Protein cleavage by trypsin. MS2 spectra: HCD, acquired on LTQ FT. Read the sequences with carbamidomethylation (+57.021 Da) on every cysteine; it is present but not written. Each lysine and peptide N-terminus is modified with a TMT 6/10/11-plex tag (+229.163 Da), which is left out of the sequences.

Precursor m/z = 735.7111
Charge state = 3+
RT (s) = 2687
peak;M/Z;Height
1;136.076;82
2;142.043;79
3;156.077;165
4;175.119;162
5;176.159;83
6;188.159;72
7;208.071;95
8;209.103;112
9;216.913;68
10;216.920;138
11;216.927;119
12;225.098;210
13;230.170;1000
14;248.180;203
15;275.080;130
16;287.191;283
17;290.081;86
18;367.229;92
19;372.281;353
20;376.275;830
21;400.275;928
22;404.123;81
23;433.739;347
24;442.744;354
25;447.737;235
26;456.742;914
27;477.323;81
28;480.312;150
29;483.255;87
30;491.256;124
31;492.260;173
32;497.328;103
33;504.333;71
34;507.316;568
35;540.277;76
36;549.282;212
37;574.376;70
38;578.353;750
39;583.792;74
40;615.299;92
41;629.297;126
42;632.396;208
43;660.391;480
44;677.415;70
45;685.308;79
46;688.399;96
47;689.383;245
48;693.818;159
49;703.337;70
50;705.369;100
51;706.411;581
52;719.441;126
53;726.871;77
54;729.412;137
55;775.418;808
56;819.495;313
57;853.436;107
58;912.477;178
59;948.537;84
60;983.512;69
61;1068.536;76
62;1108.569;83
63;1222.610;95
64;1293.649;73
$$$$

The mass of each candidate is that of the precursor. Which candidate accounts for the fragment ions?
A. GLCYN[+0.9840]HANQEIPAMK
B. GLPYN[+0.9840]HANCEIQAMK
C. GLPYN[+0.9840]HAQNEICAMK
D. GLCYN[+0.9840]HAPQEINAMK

B fits best.

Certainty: 0.99
Fragment assignments: 136.076 immonium Y; 209.103 internal-HA; 230.170 cleaved tag; 275.080 internal-NC; 287.191 b1; 290.081 internal-CE; 372.281 a2; 376.275 y1; 400.275 b2; 404.123 internal-NCE; 447.737 b6-H2O++; 456.742 b6++; 483.255 b7-H2O++; 492.260 b7++; 497.328 b3; 507.316 y2; 540.277 b8-H2O++; 549.282 b8++; 578.353 y3; 629.297 b9++; 632.396 a4; 660.391 b4; 685.308 b10-NH3++; 688.399 y4-H2O; 689.383 y4-NH3; 693.818 b10++; 706.411 y4; 775.418 b5; 819.495 y5; 912.477 b6; 948.537 y6; 983.512 b7; 1108.569 y7; 1222.610 y8; 1293.649 y9